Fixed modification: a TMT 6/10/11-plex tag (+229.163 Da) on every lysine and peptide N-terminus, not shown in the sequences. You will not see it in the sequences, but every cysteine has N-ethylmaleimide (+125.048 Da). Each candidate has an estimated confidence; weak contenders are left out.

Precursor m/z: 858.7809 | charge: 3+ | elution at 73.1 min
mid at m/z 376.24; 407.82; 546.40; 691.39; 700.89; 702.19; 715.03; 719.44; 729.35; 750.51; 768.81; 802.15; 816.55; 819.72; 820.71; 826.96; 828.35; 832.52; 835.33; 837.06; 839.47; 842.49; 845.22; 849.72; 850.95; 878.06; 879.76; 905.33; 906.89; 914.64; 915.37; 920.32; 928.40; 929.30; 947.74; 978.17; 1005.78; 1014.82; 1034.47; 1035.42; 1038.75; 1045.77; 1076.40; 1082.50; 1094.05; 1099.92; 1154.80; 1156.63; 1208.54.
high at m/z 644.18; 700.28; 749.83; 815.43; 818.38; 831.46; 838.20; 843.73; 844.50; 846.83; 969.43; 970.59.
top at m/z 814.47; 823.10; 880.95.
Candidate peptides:
* EQGATVLCGGEVYVPEDPK (probable)
Mods: only the fixed ones
Chemical formula: C108[13C]8H182N24[15N]2O37S
Error: +4.6 ppm
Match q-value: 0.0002
From protein: 4-trimethylaminobutyraldehyde dehydrogenase (Aldh9a1, Q9JLJ2)
Location: 348-366
Order not shown by the fragments: E1-L7, G9-V12, P15-P18
Peaks accounted for:
376.24 → y1
407.82 → y5++
691.39 → b11-H2O++
700.28 → b11++ or y4-NH3
749.83 → b12++
814.47 → y5
831.46 → b13++
928.40 → b7
929.30 → b7 isotope
1076.40 → y7
1156.63 → b8

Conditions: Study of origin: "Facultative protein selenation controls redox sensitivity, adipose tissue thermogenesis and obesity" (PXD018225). The sample derives from Mus musculus. The enzyme used for digestion was trypsin. The peptide ions were fragmented by CID; the mass spectrometer was LTQ Orbitrap Velos. Fragments were measured at unit resolution, so match them within 0.5 m/z.